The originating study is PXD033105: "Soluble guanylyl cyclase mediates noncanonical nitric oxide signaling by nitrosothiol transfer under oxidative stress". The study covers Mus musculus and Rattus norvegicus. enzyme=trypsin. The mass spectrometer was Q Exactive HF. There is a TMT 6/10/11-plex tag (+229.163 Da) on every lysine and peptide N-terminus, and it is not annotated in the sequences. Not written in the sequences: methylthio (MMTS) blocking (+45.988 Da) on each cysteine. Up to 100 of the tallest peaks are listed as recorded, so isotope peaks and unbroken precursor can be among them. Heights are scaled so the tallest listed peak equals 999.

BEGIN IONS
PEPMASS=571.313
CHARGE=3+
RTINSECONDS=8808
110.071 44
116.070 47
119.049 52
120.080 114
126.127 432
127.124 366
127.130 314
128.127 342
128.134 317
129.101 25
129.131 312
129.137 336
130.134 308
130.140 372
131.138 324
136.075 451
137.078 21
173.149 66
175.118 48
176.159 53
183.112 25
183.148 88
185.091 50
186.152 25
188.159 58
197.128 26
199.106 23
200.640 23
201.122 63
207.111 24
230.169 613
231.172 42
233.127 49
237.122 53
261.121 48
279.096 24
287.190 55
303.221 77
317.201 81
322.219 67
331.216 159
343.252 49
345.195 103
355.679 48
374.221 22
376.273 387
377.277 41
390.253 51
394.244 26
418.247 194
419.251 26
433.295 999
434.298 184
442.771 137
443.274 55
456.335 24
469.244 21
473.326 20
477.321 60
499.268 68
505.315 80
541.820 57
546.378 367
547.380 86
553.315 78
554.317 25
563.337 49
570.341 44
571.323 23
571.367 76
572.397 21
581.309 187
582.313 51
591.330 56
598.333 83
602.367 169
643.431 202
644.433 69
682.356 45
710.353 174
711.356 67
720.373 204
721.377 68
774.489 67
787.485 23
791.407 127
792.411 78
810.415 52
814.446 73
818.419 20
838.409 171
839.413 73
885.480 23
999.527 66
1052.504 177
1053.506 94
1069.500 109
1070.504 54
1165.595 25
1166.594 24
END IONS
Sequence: TPYEAYDPIGK - very strong, 99%
Modifications: only the fixed ones
Formula: C74[13C]8H124N14[15N]2O23
Matched intensity: 67%
Cleavages seen: 8 of 10
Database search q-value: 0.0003
Neutral mass: 1710.917 Da
Residues whose order the peaks leave open: P2-Y3, Y6-D7
Peaks accounted for: 433.295 is y2; 230.169 is intact tag; 136.075 is imm(Y); 126.127 is tag reporter; 376.273 is y1; 130.140 is tag reporter; 546.378 is y3; 127.124 is tag reporter; 128.127 is tag reporter; 129.137 is tag reporter; 131.138 is tag reporter; 128.134 is tag reporter; 127.130 is tag reporter; 129.131 is tag reporter; 130.134 is tag reporter; 720.373 is b4; 643.431 is y4; 434.298 is y2 isotope; 331.216 is b1; 791.407 is b5; 1069.500 is b7; 547.380 is y3 isotope; 792.411 is b5 isotope; 303.221 is a1; 644.433 is y4 isotope; 721.377 is b4 isotope; 322.219 is y4 2+; 591.330 is b3; 1070.504 is b7 isotope; 233.127 is internal PY-CO; 563.337 is a3; 261.121 is internal PY; 682.356 is y10-H2O 2+; 231.172 is intact tag isotope; 377.277 is y1 isotope; 279.096 is internal YD; 137.078 is imm(Y) isotope